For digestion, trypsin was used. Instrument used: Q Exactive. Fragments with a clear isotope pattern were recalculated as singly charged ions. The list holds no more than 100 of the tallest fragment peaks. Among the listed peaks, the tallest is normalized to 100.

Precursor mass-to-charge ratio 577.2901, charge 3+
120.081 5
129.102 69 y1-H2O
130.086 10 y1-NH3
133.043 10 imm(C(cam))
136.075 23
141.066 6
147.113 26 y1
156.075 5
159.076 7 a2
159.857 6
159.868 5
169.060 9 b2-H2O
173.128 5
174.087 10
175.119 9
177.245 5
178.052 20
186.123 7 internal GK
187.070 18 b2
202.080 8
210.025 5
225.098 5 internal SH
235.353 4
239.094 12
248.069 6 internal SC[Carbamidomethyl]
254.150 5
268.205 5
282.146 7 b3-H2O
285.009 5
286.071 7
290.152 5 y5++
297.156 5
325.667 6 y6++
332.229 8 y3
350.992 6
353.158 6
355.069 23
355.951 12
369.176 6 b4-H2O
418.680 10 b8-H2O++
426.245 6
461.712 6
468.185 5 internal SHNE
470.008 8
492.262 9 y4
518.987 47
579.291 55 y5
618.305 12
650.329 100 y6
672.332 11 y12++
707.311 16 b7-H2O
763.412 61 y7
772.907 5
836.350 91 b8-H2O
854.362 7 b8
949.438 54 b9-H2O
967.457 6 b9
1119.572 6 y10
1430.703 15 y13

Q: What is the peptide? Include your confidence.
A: EGLSSHNELLASC[Carbamidomethyl]GKK 99%

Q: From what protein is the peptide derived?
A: Follistatin-related protein 4 (FSTL4, Q6MZW2), residues 53 to 68.